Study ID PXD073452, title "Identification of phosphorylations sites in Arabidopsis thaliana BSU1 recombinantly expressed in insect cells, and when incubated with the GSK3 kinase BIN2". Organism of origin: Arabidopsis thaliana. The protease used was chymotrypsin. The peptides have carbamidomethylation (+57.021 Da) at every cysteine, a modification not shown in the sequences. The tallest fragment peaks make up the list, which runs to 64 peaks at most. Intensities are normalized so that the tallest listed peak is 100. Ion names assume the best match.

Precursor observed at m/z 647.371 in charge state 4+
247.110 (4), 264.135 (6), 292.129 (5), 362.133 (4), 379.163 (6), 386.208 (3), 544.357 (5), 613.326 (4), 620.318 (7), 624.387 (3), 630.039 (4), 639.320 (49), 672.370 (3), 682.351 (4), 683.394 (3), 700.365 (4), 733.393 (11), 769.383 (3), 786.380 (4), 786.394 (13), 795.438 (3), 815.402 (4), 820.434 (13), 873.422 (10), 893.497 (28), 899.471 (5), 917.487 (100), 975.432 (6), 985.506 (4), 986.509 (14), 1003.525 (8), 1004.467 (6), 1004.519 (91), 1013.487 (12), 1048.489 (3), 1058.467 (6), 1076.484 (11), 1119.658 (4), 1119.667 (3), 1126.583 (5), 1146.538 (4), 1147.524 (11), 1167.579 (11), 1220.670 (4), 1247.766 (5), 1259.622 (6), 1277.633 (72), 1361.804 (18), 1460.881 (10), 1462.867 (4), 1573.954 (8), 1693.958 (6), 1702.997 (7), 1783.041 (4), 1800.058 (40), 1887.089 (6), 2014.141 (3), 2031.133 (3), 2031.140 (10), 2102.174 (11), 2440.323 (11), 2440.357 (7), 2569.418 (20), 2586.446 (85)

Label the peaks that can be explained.
- 544.357: y4+
- 893.497: y7+
- 1119.667: y9+
- 1247.766: y10+
- 624.387: y10++
- 1361.804: y11+
- 1460.881: y12+
- 1573.954: y13+
- 1702.997: y14+
- 1800.058: y15+
- 1887.089: y16+
- 2031.133: y18+
- 2102.174: y19+
- 386.208: b3+
- 613.326: b6+
- 700.365: b7+
- 1013.487: b10+
- 1126.583: b11+
- 1693.958: b16+
- 2440.357: b22+
- 1220.670: b22++
- 1783.041: y15-NH3+
- 2014.141: y18-NH3+
- 2440.323: y22-H2O+
- 682.351: b7-H2O+
- 769.383: b8-H2O+
- 672.370: a7+
- 2586.446: precursor+

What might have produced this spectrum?
KQEVAGSSPELVNKLIPDHIKRQ
Est. probability: 90%
Lower-ranked matches: nothing close

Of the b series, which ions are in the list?
b3, b6, b7, b10, b11, b16 and b22.

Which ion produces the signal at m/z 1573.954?
m/z 1573.954 represents y13+, namely the last 13 residues (LVNKLIPDHIKRQ), charge 1+.